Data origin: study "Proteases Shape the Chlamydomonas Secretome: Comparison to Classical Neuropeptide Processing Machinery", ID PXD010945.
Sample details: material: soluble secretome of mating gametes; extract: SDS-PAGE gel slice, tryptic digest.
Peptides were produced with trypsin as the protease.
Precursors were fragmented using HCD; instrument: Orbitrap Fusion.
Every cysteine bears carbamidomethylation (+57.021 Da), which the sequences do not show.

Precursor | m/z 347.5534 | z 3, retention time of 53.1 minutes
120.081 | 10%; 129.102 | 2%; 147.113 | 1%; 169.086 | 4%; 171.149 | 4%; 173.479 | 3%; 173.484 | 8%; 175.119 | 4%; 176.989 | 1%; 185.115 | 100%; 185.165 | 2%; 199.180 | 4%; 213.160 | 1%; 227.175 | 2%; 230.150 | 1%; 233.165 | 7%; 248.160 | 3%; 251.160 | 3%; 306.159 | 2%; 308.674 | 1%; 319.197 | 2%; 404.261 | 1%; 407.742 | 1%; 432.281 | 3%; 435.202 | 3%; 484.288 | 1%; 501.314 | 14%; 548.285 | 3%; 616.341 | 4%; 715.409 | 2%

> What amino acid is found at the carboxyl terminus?
Arginine (R)

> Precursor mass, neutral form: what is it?
1039.638 Da [(m/z − 1.00728) × 3].

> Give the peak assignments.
{"175.119": "y1 +R", "404.261": "y3 +TK", "501.314": "y4 +P", "251.160": "y4++", "616.341": "y5 +D", "308.674": "y5++", "715.409": "y6 +V", "407.742": "y7++ +V", "227.175": "b2 +LL", "484.288": "y4-NH3", "199.180": "a2"}

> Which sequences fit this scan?
#1 LLVVDPTKR | high, 99%

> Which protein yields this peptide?
Gliding motility related CaM kinase (CHLRE_16g665364v5, Q6V8K6), residues 430 to 438.

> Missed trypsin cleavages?
The chain stayed uncut after K8, which makes 1.

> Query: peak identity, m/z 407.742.
The peak at m/z 407.742 comes from y7++, that is, the last 7 residues (VVDPTKR), charge 2+.